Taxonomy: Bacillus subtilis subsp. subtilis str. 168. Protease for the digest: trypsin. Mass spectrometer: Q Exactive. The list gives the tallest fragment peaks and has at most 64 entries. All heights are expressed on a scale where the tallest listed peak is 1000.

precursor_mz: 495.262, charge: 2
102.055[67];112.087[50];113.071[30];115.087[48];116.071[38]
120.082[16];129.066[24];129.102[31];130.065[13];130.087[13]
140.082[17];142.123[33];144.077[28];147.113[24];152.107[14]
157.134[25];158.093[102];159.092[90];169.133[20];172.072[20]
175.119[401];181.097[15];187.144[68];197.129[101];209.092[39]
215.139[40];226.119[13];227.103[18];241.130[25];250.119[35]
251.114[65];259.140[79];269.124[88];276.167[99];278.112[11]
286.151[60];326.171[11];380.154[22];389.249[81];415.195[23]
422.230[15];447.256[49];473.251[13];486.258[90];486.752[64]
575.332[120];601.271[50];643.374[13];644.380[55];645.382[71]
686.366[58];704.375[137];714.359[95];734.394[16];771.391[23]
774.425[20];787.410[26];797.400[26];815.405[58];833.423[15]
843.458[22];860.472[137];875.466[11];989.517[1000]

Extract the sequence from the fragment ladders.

The 2+ precursor at m/z 495.262 corresponds to a neutral mass of 988.509 Da.

y series from the C-terminal end, starting value H2O + H+ (19.018):
y1 175.119: +156.101 = R
y2 276.167: +101.048 = T
y3 389.249: +113.082 = L/I
y4 575.332: +186.083 = W
y5 704.375: +129.043 = E
y6 860.472: +156.097 = R
Step from the last y ion to MH+: 129.04 = E

b fragments, read from the N-terminus, starting with one proton (1.007):
b2 286.151: +285.144 = a gap that may be E + R, or V + W (this step gives no order)
b3 415.195: +129.044 = E
b4 601.271: +186.076 = W
b5 714.359: +113.088 = L/I
b6 815.405: +101.046 = T
What remains between the final b ion and the whole peptide (MH+, less water)? 156.10 = R

The matched sequence, EREWLTR, has a theoretical mass of 988.509 Da. The ladders do not distinguish L from I.

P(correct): 99%
Matched peaks:
m/z 102.055: a1
m/z 112.087: immonium R-NH3
m/z 158.093: y1-NH3
m/z 159.092: immonium W
m/z 175.119: y1
m/z 187.144: int(LT-CO)
m/z 197.129: int(LT-H2O)
m/z 215.139: int(LT)
m/z 259.140: y2-NH3
m/z 269.124: b2-NH3
m/z 276.167: y2
m/z 286.151: b2
m/z 389.249: y3
m/z 415.195: b3
m/z 422.230: y6-NH3++
m/z 486.258: prec-H2O++
m/z 486.752: prec-NH3++
m/z 575.332: y4
m/z 601.271: b4
m/z 686.366: y5-H2O
m/z 704.375: y5
m/z 714.359: b5
m/z 787.410: a6
m/z 797.400: b6-H2O
m/z 815.405: b6
m/z 860.472: y6
m/z 989.517: prec